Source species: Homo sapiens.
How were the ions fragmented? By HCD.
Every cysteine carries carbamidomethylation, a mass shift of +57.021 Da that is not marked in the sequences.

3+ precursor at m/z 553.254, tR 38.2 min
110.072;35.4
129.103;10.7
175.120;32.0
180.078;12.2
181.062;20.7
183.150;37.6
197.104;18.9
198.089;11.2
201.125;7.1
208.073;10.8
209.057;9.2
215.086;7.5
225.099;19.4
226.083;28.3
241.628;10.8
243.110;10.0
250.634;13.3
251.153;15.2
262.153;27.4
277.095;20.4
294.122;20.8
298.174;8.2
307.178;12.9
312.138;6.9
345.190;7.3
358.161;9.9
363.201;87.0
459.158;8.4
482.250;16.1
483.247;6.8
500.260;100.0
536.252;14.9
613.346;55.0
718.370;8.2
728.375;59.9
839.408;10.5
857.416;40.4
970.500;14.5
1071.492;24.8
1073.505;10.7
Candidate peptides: {"[+43.0058]-NCPICLEDIHTSR": "confident"}
Modified residues: carbamylation on the N-terminus
Molecular formula: C66H108N22O24S2
Calculated mass: 1656.7348 Da
Matched intensity: 63%
Protein: RING finger and CHY zinc finger domain-containing protein 1 (RCHY1, Q96PM5)
Protein positions: 144-156
Measured neutral mass: 1656.740 Da
Peak annotations:
| m/z | ion |
|---|---|
| 175.120 | y1 |
| 262.153 | y2 |
| 363.201 | y3 |
| 500.260 | y4 |
| 250.634 | y4++ |
| 613.346 | y5 |
| 307.178 | y5++ |
| 728.375 | y6 |
| 857.416 | y7 |
| 970.500 | y8 |
| 345.190 | y3-H2O |
| 482.250 | y4-H2O |
| 241.628 | y4-H2O++ |
| 298.174 | y5-H2O++ |
| 839.408 | y7-H2O |
| 251.153 | internal-IH |
| 358.161 | internal-LED |
| 110.072 | imm. H |